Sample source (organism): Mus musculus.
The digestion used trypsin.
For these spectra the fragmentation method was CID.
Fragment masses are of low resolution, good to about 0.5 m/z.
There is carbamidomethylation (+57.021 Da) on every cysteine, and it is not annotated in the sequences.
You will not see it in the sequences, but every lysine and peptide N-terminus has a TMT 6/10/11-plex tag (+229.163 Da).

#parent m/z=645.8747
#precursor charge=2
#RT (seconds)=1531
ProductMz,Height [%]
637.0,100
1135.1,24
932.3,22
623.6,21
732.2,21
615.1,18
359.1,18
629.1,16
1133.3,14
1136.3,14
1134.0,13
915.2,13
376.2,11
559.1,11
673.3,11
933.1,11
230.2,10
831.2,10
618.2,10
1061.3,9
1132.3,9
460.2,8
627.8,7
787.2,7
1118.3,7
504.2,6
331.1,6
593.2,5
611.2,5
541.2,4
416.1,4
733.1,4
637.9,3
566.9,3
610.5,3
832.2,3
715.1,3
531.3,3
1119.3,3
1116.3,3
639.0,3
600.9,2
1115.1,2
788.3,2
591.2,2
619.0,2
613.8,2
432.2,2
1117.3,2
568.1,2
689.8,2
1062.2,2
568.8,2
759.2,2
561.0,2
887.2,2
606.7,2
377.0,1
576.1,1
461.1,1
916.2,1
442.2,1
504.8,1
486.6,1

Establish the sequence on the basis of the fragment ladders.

The precursor is at m/z 645.8747, its charge is 2+, and its neutral mass is 1289.735 Da.

In the y series, reading runs from the C-terminus and begins at water plus a proton (19.018):
y1 376.2: +357.2 = K(+229.16)
y2 504.2: +128.0 = Q
y3 618.2: +114.0 = N
y4 732.2: +114.0 = N
y5 831.2: +99.0 = V
y6 932.3: +101.1 = T
How far from the last y ion to MH+? 358.4 = E with the terminal +229.16

The b-ion series, read from the N-terminus, with a start of 1.007 (one proton):
b1 359.1: +358.1 = E with the terminal +229.16
b2 460.2: +101.1 = T
b3 559.1: +98.9 = V
b4 673.3: +114.2 = N
b5 787.2: +113.9 = N
b6 915.2: +128.0 = Q
MH+ minus water minus the last b ion: 357.5 = K(+229.16)

The matching peptide is ETVNNQK; 1289.735 Da is its calculated mass.

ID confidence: 0.99
Annotation: 637.0 (prec-H2O++) | 932.3 (y6) | 732.2 (y4) | 359.1 (b1) | 915.2 (b6) | 376.2 (y1) | 559.1 (b3) | 673.3 (b4) | 933.1 (y6 iso1) | 831.2 (y5) | 618.2 (y3) | 460.2 (b2) | 787.2 (b5) | 504.2 (y2) | 331.1 (a1) | 541.2 (b3-H2O) | 416.1 (y5++) | 733.1 (y4 iso1) | 832.2 (y5 iso1) | 715.1 (y4-NH3) | 531.3 (a3) | 788.3 (b5 iso1) | 619.0 (y3 iso1) | 377.0 (y1 iso1) | 461.1 (b2 iso1) | 916.2 (b6 iso1)